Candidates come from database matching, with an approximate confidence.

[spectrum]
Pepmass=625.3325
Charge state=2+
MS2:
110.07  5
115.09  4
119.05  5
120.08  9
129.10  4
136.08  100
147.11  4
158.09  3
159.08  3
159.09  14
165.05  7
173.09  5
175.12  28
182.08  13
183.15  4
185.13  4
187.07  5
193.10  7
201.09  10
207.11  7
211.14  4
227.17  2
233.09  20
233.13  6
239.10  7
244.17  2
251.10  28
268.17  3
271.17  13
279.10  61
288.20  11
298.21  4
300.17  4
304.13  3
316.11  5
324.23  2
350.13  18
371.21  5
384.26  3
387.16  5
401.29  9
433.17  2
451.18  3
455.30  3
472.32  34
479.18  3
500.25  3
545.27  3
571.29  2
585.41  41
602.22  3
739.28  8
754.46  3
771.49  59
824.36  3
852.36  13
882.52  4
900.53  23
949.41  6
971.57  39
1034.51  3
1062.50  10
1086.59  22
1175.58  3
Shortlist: {"YDAEWLAILR": "confident, 99%"}
Mods: none; Matched intensity: 77%
Identified fragments: 175.12 = y1; 288.20 = y2; 401.29 = y3; 472.32 = y4; 585.41 = y5; 771.49 = y6; 900.53 = y7; 971.57 = y8; 1086.59 = y9; 279.10 = b2; 350.13 = b3; 479.18 = b4; 158.09 = y1-NH3; 271.17 = y2-NH3; 384.26 = y3-NH3; 455.30 = y4-NH3; 754.46 = y6-NH3; 882.52 = y7-H2O; 251.10 = a2; 451.18 = a4; 159.08 = DA-CO internal; 173.09 = AE-CO internal; 185.13 = LA internal; 187.07 = DA internal; 201.09 = AE internal; 227.17 = IL internal; 298.21 = LAI internal; 300.17 = WL internal; 316.11 = DAE internal; 371.21 = WLA internal; 387.16 = AEW internal; 500.25 = AEWL internal; 136.08 = immonium Y; 159.09 = immonium W

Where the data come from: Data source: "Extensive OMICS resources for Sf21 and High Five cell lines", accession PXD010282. Species in the dataset: Spodoptera frugiperda and Trichoplusia ni. The proteins were cleaved with trypsin. Note that fragments of known charge are reported as if singly charged.